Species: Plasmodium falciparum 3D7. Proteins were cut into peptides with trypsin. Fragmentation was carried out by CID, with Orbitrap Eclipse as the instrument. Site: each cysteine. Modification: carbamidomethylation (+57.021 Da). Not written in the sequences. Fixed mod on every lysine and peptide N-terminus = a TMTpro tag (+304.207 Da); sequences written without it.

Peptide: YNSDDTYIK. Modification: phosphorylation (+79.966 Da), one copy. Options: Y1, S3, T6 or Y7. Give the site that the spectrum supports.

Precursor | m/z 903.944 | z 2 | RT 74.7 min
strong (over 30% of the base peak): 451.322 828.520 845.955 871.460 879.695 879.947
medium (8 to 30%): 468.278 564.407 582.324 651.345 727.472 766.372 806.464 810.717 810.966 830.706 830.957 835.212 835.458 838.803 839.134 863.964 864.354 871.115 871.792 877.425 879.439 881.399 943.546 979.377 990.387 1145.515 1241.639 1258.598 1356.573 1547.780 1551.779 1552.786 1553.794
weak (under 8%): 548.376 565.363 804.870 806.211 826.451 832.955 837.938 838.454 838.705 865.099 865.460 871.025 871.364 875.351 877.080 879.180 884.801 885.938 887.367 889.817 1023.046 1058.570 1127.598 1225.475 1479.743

What is seen for b1+ at 468.278 and b2+ at 582.324 fits S3 and does not fit Y1. Looking at y4+ at 828.520, y5+ at 943.546 and b5+ at 979.377, the match is with S3, not with T6. Ion(s) y4+ at 828.520, y5+ at 943.546 and b5+ at 979.377: match for S3, no match for Y7. The modification is on S3: YNS[Phospho]DDTYIK.

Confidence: confident, 99%
Ion assignments: y1+ (451.322); y4+ (828.520); y5+ (943.546); b5-H3PO4+ (881.399); b8+ (1356.573); b4-H3PO4+ (766.372); y2+ (564.407); b8-H3PO4+ (1258.598); b5+ (979.377); y8-H3PO4+ (1241.639); b2+ (582.324); b4+ (864.354); y3+ (727.472); b3-H3PO4+ (651.345); b1+ (468.278); b7-H3PO4+ (1145.515); y7-H3PO4+ (1127.598); y6+ (1058.570); b7-H2O+ (1225.475)